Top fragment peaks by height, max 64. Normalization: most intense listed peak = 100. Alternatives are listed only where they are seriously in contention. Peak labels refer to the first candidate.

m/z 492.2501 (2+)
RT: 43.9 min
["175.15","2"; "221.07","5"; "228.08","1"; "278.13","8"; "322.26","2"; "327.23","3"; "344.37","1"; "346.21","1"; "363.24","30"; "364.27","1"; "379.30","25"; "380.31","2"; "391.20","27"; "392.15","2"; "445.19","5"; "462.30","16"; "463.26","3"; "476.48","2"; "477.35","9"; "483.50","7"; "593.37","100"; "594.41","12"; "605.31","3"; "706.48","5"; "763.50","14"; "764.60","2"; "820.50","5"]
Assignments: y1 at 175.15 | b2 at 221.07 | b3 at 278.13 | y2 at 322.26 | a4 at 363.24 | y3 at 379.30 | y3 iso1 at 380.31 | b4 at 391.20 | b4 iso1 at 392.15 | a5 at 462.30 | y4-NH3 at 477.35 | p-H2O^2 at 483.50 | y5 at 593.37 | y5 iso1 at 594.41 | b6 at 605.31 | y6 at 706.48 | y7 at 763.50 | y7 iso1 at 764.60 | y8 at 820.50
Proposed sequence: YGGIVN(deam)GFR
Confidence: confident, 98%
Modifications: deamidation on N6
Molecular formula: C45H66N12O13
Monoisotopic mass: 982.4872 Da
Matched intensity: 94%
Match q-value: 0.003
Observed mass: 982.486 Da

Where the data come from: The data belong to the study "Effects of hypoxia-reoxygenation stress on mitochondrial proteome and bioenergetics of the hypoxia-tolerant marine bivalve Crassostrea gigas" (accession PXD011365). Taxonomy: Magallana gigas. Sample details: material: gill mitochondria. Proteolysis was carried out with trypsin. Peptides were fragmented with CID. Fragment m/z values are accurate only to about 0.5.